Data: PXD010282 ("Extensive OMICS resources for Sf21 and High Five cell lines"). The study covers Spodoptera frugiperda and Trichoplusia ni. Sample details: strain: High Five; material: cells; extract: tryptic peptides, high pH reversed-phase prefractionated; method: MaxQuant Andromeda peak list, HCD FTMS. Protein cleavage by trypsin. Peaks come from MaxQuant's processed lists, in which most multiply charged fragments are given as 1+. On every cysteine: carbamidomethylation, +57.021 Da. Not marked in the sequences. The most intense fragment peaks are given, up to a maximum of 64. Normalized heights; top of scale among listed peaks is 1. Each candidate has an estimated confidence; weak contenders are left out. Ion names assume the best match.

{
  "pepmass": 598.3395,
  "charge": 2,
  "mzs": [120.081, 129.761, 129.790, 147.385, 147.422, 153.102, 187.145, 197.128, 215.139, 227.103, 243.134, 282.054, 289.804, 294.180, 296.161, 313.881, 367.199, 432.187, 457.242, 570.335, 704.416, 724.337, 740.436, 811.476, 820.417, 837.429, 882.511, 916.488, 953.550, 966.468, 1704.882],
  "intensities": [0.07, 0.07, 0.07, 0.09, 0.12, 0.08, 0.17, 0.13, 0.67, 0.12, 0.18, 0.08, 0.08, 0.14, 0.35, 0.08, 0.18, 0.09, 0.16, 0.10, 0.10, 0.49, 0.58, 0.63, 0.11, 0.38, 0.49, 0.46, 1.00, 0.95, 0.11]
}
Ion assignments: 120.081: imm(F) | 215.139: a2 | 243.134: b2 | 294.180: y2 | 296.161: b3-18 | 367.199: b4-18 | 457.242: y3 | 570.335: y4 | 740.436: y6 | 811.476: y7 | 882.511: y8 | 953.550: y9
Candidate peptides:
1) ELAAAGLLYFK: 99%
Formula: C58H90N12O15
Matched intensity: 55%
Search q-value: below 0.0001
Source protein: receptor protein-tyrosine kinase (LOC113508407, A0A7E5X470)
Residues: 783-793
Species: Trichoplusia ni
Observed mass: 1194.664 Da